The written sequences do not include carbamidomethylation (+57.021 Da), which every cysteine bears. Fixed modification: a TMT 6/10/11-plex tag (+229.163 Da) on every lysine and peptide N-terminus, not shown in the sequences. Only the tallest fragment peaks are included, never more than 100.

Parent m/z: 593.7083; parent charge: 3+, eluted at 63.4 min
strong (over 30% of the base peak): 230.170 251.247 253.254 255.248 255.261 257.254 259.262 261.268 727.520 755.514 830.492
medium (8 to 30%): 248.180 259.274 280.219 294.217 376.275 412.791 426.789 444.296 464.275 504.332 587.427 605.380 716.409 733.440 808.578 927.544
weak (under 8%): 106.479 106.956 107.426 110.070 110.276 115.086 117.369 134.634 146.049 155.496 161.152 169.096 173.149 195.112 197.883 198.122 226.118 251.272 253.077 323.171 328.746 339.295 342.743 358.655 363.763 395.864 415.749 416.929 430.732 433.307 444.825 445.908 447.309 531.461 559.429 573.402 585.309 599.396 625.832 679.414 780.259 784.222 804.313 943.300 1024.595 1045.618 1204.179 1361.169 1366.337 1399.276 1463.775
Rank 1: KPAPPPQTQK [0.99]
Elemental formula: C73[13C]12H142N17[15N]3O20
Theoretical neutral mass: 1778.1023 Da
Explained intensity: 48%
Organism: Mytilus galloprovincialis
Observed mass: 1778.103 Da
Residues whose order the peaks leave open: none
Ion assignments:
| m/z | ion |
|---|---|
| 169.10 | PA internal |
| 195.11 | PP internal |
| 198.12 | PQ-CO internal |
| 226.12 | PQ internal |
| 230.17 | cleaved tag |
| 294.22 | b1++ |
| 323.17 | PPQ internal |
| 342.74 | b2++ |
| 376.28 | y1+ |
| 415.75 | y5++ |
| 426.79 | b4++ |
| 464.28 | y6++ |
| 504.33 | y2+ |
| 559.43 | a1+ |
| 587.43 | b1+ |
| 605.38 | y3+ |
| 716.41 | y4-NH3+ |
| 727.52 | a3+ |
| 733.44 | y4+ |
| 755.51 | b3+ |
| 830.49 | y5+ |
| 927.54 | y6+ |
| 1024.60 | y7+ |

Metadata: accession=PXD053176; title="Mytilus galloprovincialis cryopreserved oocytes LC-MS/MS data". Origin (species): Mytilus galloprovincialis. The study tests how two cryoprotectants, dimethyl sulfoxide and ethylene glycol, affect Mediterranean mussel oocytes, either alone with flash freezing or followed by monitored slow freezing, against seawater controls. Oocytes from four females were split into five treatments. The 20 samples were TMT-labelled and pooled, so each run holds a mix of conditions. Sample conditions: material: oocytes; multiplexed conditions: seawater control, DMSO 1.5 M, ethylene glycol 1.5 M, each cryoprotectant with flash freezing or monitored slow freezing; fraction: 7. Enzyme used for proteolysis: trypsin. Note that the instrument was LTQ Orbitrap Elite.